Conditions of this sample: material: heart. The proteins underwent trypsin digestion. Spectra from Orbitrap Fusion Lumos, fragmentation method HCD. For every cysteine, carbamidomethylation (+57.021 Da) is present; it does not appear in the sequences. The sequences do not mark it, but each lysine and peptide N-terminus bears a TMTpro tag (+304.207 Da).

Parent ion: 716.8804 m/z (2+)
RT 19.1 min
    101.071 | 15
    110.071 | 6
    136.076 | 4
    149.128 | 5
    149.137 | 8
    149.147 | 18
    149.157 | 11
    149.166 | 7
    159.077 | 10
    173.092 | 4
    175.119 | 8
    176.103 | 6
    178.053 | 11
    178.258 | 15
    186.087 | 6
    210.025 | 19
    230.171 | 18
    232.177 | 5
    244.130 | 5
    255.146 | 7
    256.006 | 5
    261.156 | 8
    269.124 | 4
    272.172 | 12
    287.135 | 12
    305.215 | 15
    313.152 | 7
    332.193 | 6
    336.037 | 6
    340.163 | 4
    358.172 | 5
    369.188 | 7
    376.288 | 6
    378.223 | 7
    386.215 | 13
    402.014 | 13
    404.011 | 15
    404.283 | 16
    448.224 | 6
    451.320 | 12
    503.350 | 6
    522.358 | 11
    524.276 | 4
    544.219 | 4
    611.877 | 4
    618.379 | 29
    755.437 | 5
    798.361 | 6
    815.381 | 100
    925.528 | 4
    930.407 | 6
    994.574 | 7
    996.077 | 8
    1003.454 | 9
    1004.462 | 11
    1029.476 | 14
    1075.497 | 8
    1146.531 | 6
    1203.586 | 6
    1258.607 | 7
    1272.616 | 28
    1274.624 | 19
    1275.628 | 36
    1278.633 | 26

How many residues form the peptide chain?
Residues: 9.

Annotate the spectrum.
175.119 = y1, 272.172 = y2, 386.215 = y3, 815.381 = y6, 930.407 = y7, 1029.476 = y8, 404.283 = b1, 503.350 = b2, 618.379 = b3, 755.437 = b4, 378.223 = b4++, 524.276 = b6++, 255.146 = y2-NH3, 369.188 = y3-NH3, 798.361 = y6-NH3, 376.288 = a1, 544.219 = int HYEN, 110.071 = H immonium, 136.076 = Y immonium, 305.215 = whole tag

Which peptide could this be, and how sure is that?
VVDHYENPR 0.99

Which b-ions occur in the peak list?
b1, b2, b3, b4 and b6.

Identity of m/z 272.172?
m/z 272.172 is identified as y2, representing the last 2 residues (PR), charge 1+.